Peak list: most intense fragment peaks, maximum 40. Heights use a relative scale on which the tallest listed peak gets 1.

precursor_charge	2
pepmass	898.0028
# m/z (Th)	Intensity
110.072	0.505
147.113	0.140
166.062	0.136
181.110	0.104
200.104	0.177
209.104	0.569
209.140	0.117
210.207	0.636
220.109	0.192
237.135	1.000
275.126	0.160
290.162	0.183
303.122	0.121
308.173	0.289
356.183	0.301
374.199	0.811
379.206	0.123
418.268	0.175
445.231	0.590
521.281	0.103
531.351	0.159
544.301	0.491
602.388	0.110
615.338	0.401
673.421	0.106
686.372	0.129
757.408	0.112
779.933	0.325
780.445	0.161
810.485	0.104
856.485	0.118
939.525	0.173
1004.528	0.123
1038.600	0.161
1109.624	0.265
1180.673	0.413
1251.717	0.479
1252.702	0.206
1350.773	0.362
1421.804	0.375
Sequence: VHHAVAAAVEHAALTAVK (confidence 0.99)
Molecular formula: C80H131N25O22; Matched intensity: 81%; Bond coverage: 14 of 17; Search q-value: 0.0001; Protein: NAD-dependent malic enzyme 1 (mleA, P54572); Location: 422-439; Observed mass: 1793.991 Da
Fragment annotation: 110.072 H immonium, 147.113 y1, 181.110 internal HA-CO, 209.104 internal HA, 209.140 a2, 237.135 b2, 275.126 internal HH, 308.173 internal HAV, 356.183 b3-H2O, 374.199 b3, 418.268 y4, 445.231 b4, 531.351 y5, 544.301 b5, 602.388 y6, 615.338 b6, 673.421 y7, 686.372 b7, 757.408 b8, 779.933 y16++, 810.485 y8, 856.485 b9, 939.525 y9, 1038.600 y10, 1109.624 y11, 1180.673 y12, 1251.717 y13, 1350.773 y14, 1421.804 y15

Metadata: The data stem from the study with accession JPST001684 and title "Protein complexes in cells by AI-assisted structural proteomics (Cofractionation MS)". Organism of origin: Bacillus subtilis subsp. subtilis str. 168. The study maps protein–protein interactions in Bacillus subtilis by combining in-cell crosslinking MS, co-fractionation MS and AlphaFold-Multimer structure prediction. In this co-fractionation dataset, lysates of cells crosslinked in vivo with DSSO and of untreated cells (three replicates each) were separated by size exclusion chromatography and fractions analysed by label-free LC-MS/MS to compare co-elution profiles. Experimental condition: strain: 168. Proteins were cut into peptides with trypsin. MS/MS acquired on Q Exactive.